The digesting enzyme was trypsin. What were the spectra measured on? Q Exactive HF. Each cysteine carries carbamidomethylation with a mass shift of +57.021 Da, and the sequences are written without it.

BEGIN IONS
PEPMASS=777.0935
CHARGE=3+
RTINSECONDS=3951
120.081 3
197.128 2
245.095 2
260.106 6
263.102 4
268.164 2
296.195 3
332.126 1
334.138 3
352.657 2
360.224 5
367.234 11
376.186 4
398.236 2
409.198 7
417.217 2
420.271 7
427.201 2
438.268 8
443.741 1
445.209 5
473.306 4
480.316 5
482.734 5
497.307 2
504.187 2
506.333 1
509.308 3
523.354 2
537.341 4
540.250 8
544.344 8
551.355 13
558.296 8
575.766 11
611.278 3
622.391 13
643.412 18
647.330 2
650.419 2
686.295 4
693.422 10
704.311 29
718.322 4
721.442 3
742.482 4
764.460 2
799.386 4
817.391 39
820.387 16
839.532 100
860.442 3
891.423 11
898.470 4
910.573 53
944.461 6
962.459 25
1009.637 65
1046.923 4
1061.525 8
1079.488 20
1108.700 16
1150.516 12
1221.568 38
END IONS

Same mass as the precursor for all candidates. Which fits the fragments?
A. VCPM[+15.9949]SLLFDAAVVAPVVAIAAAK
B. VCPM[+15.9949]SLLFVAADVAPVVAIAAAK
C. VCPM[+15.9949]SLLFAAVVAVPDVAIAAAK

Choose A, VCPM[+15.9949]SLLFDAAVVAPVVAIAAAK.

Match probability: 99%
Annotation:
839.53  y9
1009.64  y11
910.57  y10
817.39  b7
1221.57  b11
704.31  b6
1079.49  b9
643.41  y7
1108.70  y12
551.36  internal-PVVAIA
1150.52  b10
367.23  internal-VVAP
558.30  internal-PM[+15.9949]SLL
544.34  y6
420.27  y9^2
260.11  b2
360.22  y4
480.32  internal-PVVAI
445.21  internal-PM[+15.9949]SL
473.31  y5
742.48  y8
376.19  internal-LFD
263.10  internal-FD
686.30  b6-H2O
799.39  b7-H2O
296.20  internal-PVV
334.14  internal-FDA
120.08  imm(F)
504.19  b4
245.10  internal-PM[+15.9949]
197.13  internal-PV
268.16  internal-VAP
332.13  internal-PM[+15.9949]S